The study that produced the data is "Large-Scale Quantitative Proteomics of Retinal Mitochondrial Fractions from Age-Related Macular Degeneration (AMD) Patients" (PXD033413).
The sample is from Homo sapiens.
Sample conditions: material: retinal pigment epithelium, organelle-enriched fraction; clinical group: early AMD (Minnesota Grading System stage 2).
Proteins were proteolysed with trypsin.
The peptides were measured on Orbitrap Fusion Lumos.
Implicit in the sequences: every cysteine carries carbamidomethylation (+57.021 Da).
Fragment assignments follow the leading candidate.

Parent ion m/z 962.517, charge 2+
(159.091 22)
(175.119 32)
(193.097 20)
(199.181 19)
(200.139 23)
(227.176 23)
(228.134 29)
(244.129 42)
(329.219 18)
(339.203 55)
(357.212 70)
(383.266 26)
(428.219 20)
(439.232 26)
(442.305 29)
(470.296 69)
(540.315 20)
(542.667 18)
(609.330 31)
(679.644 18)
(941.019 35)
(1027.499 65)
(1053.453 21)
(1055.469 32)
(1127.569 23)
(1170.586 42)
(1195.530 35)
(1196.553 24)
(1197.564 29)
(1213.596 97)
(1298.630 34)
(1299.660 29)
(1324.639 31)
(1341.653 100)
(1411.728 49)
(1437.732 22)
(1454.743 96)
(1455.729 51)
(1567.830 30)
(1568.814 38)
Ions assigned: y1 (175.12); y3 (439.23); y5 (609.33); y8 (1027.50); y10 (1213.60); y11 (1341.65); y12 (1454.74); y13 (1567.83); b2 (244.13); b3 (357.21); b4 (470.30); y11-NH3 (1324.64); b3-H2O (339.20); a3 (329.22); a4 (442.31); internal-LI-CO (199.18); internal-LI (227.18)
Proposed sequence: DKLILQSVCTR[+0.9840]AVTYR (90%)
Monoisotopic mass: 1923.0248 Da; Matched intensity: 56%; From protein: Integrin beta-8 (ITGB8, P26012); Protein positions: 730-745; Protein's organism: Homo sapiens; Measured neutral mass: 1923.019 Da; Residues the ladder does not order: D1-K2, S7-V8, C9-R11, A12-V13, T14-Y15